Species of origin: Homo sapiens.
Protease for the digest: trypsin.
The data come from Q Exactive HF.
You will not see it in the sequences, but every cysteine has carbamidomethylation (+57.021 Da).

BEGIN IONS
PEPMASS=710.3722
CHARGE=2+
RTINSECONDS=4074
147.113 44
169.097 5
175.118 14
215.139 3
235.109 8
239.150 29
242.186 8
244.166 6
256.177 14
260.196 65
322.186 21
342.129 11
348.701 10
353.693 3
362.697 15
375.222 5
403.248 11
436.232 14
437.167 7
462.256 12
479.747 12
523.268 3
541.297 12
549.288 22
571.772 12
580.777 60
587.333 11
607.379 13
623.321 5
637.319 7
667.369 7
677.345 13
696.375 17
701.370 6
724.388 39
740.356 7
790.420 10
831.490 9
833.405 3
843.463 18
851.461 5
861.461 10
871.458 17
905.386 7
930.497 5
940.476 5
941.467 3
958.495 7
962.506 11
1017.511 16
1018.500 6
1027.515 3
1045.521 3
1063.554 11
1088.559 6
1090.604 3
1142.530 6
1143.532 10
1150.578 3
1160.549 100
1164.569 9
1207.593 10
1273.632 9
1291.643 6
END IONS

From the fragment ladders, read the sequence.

The precursor ion at m/z 710.3722 carries charge 2+, so its neutral mass is 1418.730 Da.

Stepping through the y ions from the C-terminus, beginning from water plus a proton (19.018):
y1 147.113: +128.095 = K
y2 260.196: +113.083 = L/I
y3 375.222: +115.026 = D
y4 462.256: +87.034 = S
y5 549.288: +87.032 = S
y? 1164.569: +615.281 = an unassigned stretch
Step from the final y ion to the whole peptide (MH+): 255.17 = a gap that may be R + V (this step gives no order)

Start at 1.007 (a proton) and follow the b series from the N-terminus:
b2 256.177: +255.170 = a gap that may be R + V (this step gives no order)
b3 403.248: +147.071 = F
b5 587.333: +184.085 = a gap that may be P + S (this step gives no order)
b6 724.388: +137.055 = H
b7 871.458: +147.070 = F
b8 958.495: +87.037 = S
b9 1045.521: +87.026 = S
b10 1160.549: +115.028 = D
b11 1273.632: +113.083 = L/I
From the final b ion to the whole peptide (MH+ minus water): 128.09 = K

These steps get as far as {255.170}F{184.085}HFSSDLK, leaving the gaps open. Leu and Ile weigh the same, so both are written L.

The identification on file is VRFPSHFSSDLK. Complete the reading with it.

255.170 = VR (calculated 255.170)
184.085 = PS (calculated 184.085)
Total: 1418.731 Da calculated, 1418.730 Da from the precursor.

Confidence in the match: 0.99
Peak labels:
b10 1160.549
y2 260.196
b10^2+ 580.777
y1 147.113
b6 724.388
b2-NH3 239.150
y5 549.288
a7 843.463
b7 871.458
b6^2+ 362.697
b7^2+ 436.232
b2 256.177
b8^2+ 479.747
y4 462.256
b10-H2O^2+ 571.772
b5 587.333
b3 403.248
b10-NH3 1143.532
y10 1164.569
b11 1273.632
y2-H2O 242.186
int FS 235.109
b11^2+ 637.319
int FSSD 437.167
b8 958.495
p-H2O^2+ 701.370
b10-H2O 1142.530
a8 930.497
b8-H2O 940.476
y3 375.222
b9 1045.521
b9-H2O 1027.515
b9^2+ 523.268
b6-H2O^2+ 353.693
b8-NH3 941.467